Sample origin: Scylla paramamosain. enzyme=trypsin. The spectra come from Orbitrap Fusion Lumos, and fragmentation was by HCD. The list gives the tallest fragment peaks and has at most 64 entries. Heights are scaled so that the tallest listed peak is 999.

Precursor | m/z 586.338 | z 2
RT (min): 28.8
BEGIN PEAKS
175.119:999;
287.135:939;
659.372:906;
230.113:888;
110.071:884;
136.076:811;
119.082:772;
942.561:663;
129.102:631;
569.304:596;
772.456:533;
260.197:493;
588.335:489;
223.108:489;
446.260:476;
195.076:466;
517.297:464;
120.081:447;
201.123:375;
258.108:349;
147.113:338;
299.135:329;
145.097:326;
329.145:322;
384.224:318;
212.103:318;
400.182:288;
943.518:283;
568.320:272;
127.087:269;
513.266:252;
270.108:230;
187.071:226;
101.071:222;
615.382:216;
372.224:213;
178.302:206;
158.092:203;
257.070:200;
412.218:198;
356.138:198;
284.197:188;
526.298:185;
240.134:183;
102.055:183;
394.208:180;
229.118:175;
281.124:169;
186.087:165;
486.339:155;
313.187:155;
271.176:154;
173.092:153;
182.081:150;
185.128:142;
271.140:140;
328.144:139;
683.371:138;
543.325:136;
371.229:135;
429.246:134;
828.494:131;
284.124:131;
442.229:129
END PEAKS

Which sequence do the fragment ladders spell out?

The precursor is at m/z 586.338, its charge is 2+, and its neutral mass is 1170.661 Da.

Starting from water plus a proton (19.018), the y series reads from the C-terminus:
y1 147.113: +128.095 = K
y2 260.197: +113.084 = L/I
y 446.260: +186.063 = a gap consistent with W, or A + D, or E + G
y 517.297: +71.037 = A
y 588.335: +71.038 = A
y 659.372: +71.037 = A
y 772.456: +113.084 = L/I
y 942.561: +170.105 = a gap consistent with A + V, or G + L/I
Beyond the last y ion, up to the whole peptide (MH+): 229.11 = a gap consistent with Q + T

Reading from the N-terminal end, the b series starts at a proton (1.007):
b2 230.113: +229.106 = a gap consistent with Q + T
b3 287.135: +57.022 = G

Between the cleavages of b 287.135 and y 772.456, by the precursor mass: 113.08 = L/I

That gives <gap 229.106>GLLAAA<gap 186.063>LK; these steps do not settle the rest. I and L are not distinguished.

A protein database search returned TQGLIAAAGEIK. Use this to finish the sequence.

Gap 229.106 -> TQ (229.106)
Gap 186.063 -> GE (186.064)
The whole peptide comes to 1170.661 Da, against 1170.661 measured.

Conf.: confident, 99%
Peak identities:
mz,ion
101.071,imm(Q)
102.055,imm(E)
129.102,y1-H2O
147.113,y1
212.103,b2-H2O
230.113,b2
258.108,AGE internal
260.197,y2
270.108,b3-NH3
271.140,AAAG internal
284.197,GLI internal
287.135,b3
329.145,AAGE internal
371.229,y3-H2O
446.260,y4
517.297,y5
588.335,y6
659.372,y7
772.456,y8
942.561,y10